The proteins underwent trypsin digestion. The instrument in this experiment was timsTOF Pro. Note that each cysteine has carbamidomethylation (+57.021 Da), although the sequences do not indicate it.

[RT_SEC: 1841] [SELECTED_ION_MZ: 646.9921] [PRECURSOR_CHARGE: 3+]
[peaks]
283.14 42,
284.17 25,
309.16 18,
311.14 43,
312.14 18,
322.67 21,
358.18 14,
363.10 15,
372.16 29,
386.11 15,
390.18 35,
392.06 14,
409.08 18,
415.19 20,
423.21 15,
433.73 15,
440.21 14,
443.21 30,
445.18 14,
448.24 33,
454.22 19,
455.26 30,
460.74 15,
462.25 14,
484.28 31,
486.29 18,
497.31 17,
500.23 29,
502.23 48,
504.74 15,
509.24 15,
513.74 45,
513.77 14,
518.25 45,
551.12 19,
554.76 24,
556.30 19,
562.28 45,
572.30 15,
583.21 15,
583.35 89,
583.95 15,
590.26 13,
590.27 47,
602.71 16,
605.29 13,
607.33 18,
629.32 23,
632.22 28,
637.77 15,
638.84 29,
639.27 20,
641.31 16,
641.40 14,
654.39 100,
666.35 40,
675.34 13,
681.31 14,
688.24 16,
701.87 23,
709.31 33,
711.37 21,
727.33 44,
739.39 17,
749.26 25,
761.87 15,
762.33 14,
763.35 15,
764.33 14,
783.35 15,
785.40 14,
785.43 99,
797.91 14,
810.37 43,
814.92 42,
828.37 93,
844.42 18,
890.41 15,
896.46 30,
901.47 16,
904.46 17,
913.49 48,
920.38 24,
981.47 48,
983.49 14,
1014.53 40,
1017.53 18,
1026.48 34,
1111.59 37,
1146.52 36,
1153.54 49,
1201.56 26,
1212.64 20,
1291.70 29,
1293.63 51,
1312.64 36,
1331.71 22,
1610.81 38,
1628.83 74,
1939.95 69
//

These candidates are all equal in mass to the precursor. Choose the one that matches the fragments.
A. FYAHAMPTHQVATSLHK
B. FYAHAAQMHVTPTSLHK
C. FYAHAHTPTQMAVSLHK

C fits best.

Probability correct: 99%
Assigned peaks: y6 = 654.39, y7 = 785.43, b7 = 828.37, y5 = 583.35, y15 = 1628.83, y8 = 913.49, b5 = 590.27, b9++ = 513.74, a5 = 562.28, b6 = 727.33, b2 = 311.14, b7-H2O = 810.37, y15++ = 814.92, a2 = 283.14, y12-H2O++ = 666.35, y9 = 1014.53, y15-H2O = 1610.81, y10 = 1111.59, b9 = 1026.48, y8-H2O++ = 448.24, y4 = 484.28, y16++ = 896.46, internal-YAHA = 443.21, internal-YAH = 372.16, y2 = 284.17, y13-H2O++ = 701.87, y11 = 1212.64, y10++ = 556.30, b8-H2O++ = 454.22, precursor-NH3+++ = 641.31, b14-NH3++ = 763.35, b9-H2O++ = 504.74, y12++ = 675.34